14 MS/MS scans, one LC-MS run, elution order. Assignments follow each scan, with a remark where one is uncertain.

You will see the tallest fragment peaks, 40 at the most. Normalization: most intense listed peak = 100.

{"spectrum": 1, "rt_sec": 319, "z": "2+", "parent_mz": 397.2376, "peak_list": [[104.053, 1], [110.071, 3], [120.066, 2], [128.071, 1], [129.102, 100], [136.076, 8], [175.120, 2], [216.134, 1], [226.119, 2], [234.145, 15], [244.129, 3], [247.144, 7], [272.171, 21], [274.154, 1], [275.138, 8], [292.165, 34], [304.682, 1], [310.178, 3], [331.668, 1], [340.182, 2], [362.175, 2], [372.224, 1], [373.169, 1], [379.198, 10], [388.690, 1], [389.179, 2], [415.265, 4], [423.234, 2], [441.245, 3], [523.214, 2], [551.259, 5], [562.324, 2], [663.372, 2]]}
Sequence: KGRFSAK, 45%
Marked peaks: 129.102 = y1-H2O; 304.682 = y5++

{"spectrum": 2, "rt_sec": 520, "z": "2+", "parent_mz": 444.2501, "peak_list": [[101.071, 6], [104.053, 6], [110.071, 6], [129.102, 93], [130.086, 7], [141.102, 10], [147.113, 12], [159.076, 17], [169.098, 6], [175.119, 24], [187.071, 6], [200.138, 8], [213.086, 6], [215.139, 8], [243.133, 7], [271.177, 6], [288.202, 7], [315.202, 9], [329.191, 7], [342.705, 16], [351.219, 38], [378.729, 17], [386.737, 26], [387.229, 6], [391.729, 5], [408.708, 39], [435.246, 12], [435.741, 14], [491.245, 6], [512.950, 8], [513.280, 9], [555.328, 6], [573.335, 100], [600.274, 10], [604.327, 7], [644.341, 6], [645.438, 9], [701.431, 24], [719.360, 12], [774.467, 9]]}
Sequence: DAKEGVIR, 85%
Monoisotopic mass: 886.4872 Da
Intensity explained: 48%
Organism: Akkermansia muciniphila
Residues the ladder does not order: E4-V6
Marked peaks: 573.335 = y5; 351.219 = y6++; 386.737 = y7++; 701.431 = y6; 175.119 = y1; 159.076 = a2; 342.705 = y6-NH3++; 435.741 = precursor-NH3++; 435.246 = precursor-H2O++; 200.138 = int. AK; 288.202 = y2; 187.071 = b2; 271.177 = y2-NH3; 555.328 = y5-H2O

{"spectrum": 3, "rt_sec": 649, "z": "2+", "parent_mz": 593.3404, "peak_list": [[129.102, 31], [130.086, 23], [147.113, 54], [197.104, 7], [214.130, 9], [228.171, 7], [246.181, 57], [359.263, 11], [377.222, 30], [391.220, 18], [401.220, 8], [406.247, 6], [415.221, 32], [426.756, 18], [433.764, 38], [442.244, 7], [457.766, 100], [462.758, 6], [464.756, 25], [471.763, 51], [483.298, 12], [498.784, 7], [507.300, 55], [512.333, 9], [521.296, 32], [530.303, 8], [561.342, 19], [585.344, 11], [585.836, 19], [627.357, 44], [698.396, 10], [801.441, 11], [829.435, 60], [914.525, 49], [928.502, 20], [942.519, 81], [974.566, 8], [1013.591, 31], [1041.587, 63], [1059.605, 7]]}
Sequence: no peptide assigned

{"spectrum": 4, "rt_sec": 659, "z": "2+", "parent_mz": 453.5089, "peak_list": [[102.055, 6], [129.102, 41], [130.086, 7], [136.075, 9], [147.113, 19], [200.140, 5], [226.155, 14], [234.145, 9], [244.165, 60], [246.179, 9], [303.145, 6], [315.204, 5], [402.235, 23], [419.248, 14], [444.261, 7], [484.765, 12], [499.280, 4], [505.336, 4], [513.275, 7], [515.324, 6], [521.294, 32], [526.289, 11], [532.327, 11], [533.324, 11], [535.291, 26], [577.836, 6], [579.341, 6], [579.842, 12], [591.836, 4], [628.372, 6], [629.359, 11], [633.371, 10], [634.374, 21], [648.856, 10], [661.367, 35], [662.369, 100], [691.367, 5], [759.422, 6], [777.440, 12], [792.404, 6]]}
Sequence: no reliable match

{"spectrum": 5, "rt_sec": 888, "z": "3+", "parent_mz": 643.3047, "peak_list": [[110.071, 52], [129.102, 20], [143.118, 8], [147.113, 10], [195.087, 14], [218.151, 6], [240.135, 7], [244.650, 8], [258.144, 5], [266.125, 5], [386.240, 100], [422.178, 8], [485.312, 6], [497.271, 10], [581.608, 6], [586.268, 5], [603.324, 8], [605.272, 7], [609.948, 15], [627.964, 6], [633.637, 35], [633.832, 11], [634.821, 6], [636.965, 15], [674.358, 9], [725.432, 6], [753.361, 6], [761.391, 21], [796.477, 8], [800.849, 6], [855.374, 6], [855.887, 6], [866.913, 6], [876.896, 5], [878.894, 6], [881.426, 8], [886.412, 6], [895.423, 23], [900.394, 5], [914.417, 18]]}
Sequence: no reliable match

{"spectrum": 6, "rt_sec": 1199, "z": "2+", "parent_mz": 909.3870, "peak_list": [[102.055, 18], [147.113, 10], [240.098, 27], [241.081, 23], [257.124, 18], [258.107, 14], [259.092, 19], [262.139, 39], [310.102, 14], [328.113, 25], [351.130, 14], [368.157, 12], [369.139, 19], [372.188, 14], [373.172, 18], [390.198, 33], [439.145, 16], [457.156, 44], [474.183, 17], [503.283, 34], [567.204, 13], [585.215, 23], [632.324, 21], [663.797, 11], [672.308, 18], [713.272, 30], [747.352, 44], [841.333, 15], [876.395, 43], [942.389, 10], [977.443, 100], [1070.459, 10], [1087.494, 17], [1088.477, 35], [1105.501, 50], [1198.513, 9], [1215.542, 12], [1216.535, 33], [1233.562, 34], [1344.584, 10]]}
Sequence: no confident match

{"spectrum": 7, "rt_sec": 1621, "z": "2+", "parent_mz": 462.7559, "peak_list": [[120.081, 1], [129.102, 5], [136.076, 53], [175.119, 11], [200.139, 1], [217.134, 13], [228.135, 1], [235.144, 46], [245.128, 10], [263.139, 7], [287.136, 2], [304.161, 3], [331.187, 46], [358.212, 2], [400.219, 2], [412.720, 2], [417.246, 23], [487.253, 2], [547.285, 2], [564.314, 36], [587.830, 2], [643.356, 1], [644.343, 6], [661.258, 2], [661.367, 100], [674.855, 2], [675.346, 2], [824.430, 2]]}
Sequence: VYPFIER with an M+1 precursor, 90%
Monoisotopic mass: 922.4913 Da
Intensity explained: 93%
Residues the ladder does not order: none
Marked peaks: 661.367 = y5; 136.076 = immonium Y; 235.144 = a2; 331.187 = y5++; 564.314 = y4; 417.246 = y3; 175.119 = y1; 245.128 = b2-H2O; 263.139 = b2; 644.343 = y5-NH3; 304.161 = y2; 358.212 = int. PFI; 487.253 = int. PFIE; 824.430 = y6; 400.219 = y3-NH3; 547.285 = y4-NH3; 412.720 = y6++; 287.136 = y2-NH3; 120.081 = immonium F; 643.356 = y5-H2O

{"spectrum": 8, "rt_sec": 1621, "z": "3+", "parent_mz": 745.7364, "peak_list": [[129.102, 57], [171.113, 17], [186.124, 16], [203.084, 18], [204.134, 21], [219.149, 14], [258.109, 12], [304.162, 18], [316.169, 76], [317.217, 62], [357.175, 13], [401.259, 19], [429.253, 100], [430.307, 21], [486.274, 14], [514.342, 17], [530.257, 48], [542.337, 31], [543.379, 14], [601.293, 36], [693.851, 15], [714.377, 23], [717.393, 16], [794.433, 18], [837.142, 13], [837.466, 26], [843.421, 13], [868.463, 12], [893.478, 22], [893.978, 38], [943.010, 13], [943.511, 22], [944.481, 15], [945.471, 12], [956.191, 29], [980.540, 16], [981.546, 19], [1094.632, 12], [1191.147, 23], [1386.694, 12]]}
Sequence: no reliable match
A peptide near this m/z would explain some peaks: IGAEVKPGDILVGKITPKSETELAPEER, charge 4, m/z 744.91; its peaks: 171.113 = b2; 304.162 = y2; 530.257 = y4; 601.293 = y5; 714.377 = y6; 843.421 = y7; 980.540 = b10

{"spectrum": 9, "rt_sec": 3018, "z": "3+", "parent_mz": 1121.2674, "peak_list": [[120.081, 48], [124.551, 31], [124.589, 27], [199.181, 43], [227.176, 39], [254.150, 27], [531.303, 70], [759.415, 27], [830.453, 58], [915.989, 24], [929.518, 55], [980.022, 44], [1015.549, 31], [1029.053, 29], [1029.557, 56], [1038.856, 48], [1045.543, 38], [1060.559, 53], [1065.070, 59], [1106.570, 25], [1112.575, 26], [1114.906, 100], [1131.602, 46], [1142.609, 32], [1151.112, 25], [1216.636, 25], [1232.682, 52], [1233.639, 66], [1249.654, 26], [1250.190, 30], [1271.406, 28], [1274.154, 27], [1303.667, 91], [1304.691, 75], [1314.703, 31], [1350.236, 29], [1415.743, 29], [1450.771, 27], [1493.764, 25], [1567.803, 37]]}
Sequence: LLFSFNAEAKRPVASLSQVATAMVALDWVAR, 90%
Monoisotopic mass: 3360.8017 Da
Intensity explained: 34%
Organism: Akkermansia muciniphila
Residues the ladder does not order: F3-V19, A20-T21, L26-D27, W28-R31
Marked peaks: 1303.667 = y12; 531.303 = y4; 830.453 = y7; 929.518 = y8; 1060.559 = y9; 120.081 = immonium F; 1131.602 = y10; 199.181 = a2; 227.176 = b2; 1350.236 = b26-NH3++; 759.415 = y6

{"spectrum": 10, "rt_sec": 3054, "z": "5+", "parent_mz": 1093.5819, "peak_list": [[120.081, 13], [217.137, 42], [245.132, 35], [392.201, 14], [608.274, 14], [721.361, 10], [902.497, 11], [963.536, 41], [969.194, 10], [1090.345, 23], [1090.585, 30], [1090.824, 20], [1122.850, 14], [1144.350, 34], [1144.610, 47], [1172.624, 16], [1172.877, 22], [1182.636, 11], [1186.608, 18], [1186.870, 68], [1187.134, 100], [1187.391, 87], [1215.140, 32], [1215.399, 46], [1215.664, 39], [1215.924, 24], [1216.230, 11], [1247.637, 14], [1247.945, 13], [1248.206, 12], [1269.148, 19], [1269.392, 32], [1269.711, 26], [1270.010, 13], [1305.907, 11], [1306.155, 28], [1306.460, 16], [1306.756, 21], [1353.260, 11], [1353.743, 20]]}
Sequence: no confident match

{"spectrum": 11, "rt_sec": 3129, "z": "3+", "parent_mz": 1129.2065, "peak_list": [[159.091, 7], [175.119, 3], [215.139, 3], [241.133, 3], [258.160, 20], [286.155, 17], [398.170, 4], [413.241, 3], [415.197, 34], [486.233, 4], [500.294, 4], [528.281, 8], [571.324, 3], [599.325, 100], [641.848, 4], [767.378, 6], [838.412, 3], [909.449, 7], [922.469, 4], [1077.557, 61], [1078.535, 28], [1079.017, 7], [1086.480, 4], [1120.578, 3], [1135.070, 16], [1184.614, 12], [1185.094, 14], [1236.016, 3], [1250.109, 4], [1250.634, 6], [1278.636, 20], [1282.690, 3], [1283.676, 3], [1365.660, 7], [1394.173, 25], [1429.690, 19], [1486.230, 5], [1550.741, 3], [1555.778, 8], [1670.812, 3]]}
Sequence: none found

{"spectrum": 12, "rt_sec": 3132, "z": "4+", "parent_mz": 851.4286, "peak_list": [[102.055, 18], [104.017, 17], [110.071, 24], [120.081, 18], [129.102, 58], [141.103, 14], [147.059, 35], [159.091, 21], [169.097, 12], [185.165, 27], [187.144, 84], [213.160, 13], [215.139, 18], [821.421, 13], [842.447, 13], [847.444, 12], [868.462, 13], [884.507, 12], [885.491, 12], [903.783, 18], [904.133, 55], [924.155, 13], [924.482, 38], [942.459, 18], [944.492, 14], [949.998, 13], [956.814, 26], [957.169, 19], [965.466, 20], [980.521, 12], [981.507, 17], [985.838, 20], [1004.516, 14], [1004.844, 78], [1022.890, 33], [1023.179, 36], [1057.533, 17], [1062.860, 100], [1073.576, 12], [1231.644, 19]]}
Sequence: unidentified

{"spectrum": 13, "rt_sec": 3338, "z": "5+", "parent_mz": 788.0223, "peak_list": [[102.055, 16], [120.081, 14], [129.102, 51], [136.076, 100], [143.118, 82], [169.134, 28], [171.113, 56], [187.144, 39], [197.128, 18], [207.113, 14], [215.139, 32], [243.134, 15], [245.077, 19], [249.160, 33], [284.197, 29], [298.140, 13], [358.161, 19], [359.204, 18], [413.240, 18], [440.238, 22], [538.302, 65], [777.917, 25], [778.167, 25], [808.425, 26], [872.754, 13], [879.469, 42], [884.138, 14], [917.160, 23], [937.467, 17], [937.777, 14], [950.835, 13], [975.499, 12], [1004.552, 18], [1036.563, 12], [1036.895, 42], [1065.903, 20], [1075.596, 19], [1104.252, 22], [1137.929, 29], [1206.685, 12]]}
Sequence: unidentified

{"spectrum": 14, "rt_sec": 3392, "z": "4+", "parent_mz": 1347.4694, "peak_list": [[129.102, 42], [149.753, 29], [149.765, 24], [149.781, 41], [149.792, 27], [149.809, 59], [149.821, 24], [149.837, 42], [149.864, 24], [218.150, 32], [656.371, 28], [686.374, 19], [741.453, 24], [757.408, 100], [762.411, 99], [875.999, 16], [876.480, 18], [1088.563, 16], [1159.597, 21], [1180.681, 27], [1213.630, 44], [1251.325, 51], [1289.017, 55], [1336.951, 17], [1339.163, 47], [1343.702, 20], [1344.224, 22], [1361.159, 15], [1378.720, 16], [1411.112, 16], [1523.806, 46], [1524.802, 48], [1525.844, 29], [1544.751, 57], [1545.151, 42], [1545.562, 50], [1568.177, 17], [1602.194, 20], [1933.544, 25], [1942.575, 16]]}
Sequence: unknown

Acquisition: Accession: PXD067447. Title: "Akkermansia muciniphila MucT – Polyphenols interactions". The analysed material came from Akkermansia muciniphila ATCC BAA-835. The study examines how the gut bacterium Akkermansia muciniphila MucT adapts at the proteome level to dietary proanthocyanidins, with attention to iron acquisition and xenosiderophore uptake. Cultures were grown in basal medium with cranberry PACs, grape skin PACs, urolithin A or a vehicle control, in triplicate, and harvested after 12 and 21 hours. Conditions of this sample: strain: MucT (ATCC BAA-835); material: cells; medium: basal medium; treatment: vehicle control; time: 12 h. Protein cleavage by trypsin. Instrument and fragmentation method: Orbitrap Exploris 480, HCD.